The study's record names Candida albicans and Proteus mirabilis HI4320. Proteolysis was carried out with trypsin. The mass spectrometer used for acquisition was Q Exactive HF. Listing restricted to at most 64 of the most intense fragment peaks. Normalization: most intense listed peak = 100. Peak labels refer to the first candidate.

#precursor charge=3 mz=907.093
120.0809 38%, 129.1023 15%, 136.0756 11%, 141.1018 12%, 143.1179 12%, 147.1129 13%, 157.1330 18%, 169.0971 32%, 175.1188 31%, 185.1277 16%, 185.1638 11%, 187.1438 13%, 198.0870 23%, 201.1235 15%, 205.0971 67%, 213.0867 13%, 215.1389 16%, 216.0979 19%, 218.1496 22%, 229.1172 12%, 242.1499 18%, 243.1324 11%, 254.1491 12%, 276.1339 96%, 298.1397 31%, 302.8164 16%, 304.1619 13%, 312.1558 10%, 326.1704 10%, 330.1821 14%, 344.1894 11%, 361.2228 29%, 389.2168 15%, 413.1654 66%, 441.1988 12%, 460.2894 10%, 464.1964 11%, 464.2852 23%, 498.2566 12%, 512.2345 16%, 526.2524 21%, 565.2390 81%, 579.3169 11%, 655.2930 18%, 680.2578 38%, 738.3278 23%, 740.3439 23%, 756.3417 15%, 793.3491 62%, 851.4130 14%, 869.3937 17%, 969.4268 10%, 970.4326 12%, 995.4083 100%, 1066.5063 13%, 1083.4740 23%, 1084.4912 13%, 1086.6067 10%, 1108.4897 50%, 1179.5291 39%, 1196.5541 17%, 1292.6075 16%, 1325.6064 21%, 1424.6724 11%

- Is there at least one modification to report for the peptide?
  Yes: carbamidomethylation on C22.

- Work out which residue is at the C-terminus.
  Arginine, symbol R.

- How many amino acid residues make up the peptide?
  The peptide has 24 residues.

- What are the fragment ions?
  * 175.12 = y1 +R
* 304.16 = y2 +E
* 464.20 = y3 +C(+57.02)
* 565.24 = y4 +T
* 680.26 = y5 +D
* 793.35 = y6 +L
* 995.41 = y8 +SD
* 1108.49 = y9 +L
* 1179.53 = y10 +A
* 1292.61 = y11 +L
* 312.16 = b3 +VDP
* 512.23 = b5 +AE
* 740.34 = b7 +DI
* 869.39 = b8 +E
* 970.43 = b9 +T
* 298.14 = internal PAE
* 413.17 = internal DPAE
* 526.25 = internal PAEDI
* 655.29 = internal PAEDIE

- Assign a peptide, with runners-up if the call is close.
  VDPAEDIETINTELALSDLDTC(+57.02)ER, secure
Probably mixed in: FGALVELNC(+57.02)ETDFVAK (2+, m/z 906.94): y1 147.11, b2 205.10, y2 218.15, b3 276.13, b4 389.22, y4 464.29, y5 579.32, y8 969.43, y9 1083.47, y10 1196.55, y11 1325.61, y12 1424.67